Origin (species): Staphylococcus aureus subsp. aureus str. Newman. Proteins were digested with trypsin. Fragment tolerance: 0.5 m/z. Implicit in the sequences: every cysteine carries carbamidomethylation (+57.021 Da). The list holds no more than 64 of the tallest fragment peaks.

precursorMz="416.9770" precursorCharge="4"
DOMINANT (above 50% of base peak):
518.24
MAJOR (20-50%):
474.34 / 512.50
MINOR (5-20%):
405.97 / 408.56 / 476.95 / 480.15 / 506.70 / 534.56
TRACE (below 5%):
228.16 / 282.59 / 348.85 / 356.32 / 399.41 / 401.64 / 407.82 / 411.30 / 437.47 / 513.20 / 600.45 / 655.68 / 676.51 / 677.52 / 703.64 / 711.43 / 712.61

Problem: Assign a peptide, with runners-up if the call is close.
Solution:
- LNQNKDIQWHQIK [very strong]

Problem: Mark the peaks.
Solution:
y9^3 399.41
y10^3 437.47
y11-H2O^3 or y11-NH3^3 474.34
y7^2 476.95
y11^3 480.15
y12^3 518.24
y8^2 534.56
y10^2 655.68
y5 711.43
y5 isotope 712.61

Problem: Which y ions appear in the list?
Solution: y5, y7, y8, y9, y10, y11 and y12.

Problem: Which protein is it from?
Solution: Ribonuclease J 1 (rnj1, Q99V09), residues 516 to 528.

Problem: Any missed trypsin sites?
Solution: The count is 1, after K5.